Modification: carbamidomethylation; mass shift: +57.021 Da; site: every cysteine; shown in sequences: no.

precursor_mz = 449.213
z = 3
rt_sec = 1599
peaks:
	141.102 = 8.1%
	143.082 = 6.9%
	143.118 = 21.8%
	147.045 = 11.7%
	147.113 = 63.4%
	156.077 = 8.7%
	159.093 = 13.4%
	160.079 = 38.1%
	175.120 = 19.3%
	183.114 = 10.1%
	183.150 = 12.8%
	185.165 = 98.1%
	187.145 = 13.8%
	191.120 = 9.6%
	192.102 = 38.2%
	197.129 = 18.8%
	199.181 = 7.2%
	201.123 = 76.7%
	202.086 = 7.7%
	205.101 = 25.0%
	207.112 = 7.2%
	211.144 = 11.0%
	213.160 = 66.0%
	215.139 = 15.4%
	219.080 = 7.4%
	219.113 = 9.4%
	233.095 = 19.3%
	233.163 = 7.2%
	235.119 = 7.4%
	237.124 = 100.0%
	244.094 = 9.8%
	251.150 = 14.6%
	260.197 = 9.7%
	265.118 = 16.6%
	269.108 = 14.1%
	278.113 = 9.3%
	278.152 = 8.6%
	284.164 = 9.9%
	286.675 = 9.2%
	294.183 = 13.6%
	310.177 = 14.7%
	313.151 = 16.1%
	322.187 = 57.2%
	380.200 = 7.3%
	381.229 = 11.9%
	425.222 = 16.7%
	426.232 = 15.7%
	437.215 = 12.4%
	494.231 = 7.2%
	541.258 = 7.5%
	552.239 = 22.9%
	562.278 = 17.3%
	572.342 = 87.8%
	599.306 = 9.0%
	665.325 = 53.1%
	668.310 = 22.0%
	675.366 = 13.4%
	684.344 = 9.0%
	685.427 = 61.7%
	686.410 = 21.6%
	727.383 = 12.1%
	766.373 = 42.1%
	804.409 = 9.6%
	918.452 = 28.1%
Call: YTYNELHMFK (firm)
Mods: none
Calculated monoisotopic mass: 1344.6173 Da
Explained intensity: 20%
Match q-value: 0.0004
Neutral mass: 1344.617 Da
Marked peaks:
* 147.113 = y1 +K
* 294.183 = y2 +F
* 425.222 = y3 +M
* 562.278 = y4 +H
* 675.366 = y5 +L
* 804.409 = y6 +E
* 918.452 = y7 +N
* 541.258 = y8++ +Y
* 265.118 = b2 +YT
* 237.124 = a2

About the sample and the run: Sample details: organism: Plasmodium falciparum; strain: NF54; extract: streptavidin pull-down of biotinylated proteins; method: nanoLC-MS/MS Orbitrap Exploris 480 DDA positive mode. The proteins underwent trypsin digestion. Peptide fragmentation: HCD.